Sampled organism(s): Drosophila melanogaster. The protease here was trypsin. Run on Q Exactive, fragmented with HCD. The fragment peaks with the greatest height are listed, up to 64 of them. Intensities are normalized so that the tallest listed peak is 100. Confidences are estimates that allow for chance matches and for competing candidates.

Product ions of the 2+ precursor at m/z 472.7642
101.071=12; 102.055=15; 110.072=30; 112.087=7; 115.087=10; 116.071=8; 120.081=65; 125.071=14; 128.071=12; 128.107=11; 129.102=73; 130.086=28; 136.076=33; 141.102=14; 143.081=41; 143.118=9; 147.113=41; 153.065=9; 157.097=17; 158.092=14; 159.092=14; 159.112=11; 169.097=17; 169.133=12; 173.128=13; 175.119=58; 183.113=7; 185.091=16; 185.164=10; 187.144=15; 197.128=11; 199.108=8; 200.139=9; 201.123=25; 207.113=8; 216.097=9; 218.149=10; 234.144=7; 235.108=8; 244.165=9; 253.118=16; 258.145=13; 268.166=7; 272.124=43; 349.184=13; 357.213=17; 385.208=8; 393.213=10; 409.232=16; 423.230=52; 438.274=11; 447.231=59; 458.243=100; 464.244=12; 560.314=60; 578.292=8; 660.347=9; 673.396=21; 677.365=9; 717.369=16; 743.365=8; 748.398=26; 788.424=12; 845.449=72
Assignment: VGDILGSQR (99%)
Modified residues: none
Explained intensity: 41%
Backbone bonds with an ion: 6 of 8
Organism: Drosophila melanogaster
What each peak is: immonium Q 101.071; immonium R-NH3 112.087; a2+ 129.102; b2+ 157.097; y1-NH3+ 158.092; y1+ 175.119; LGS internal 258.145; b3+ 272.124; a4+ 357.213; b4+ 385.208; y8++ 423.230; y4+ 447.231; p-NH3++ 464.244; y5+ 560.314; y6+ 673.396; y7+ 788.424; y8+ 845.449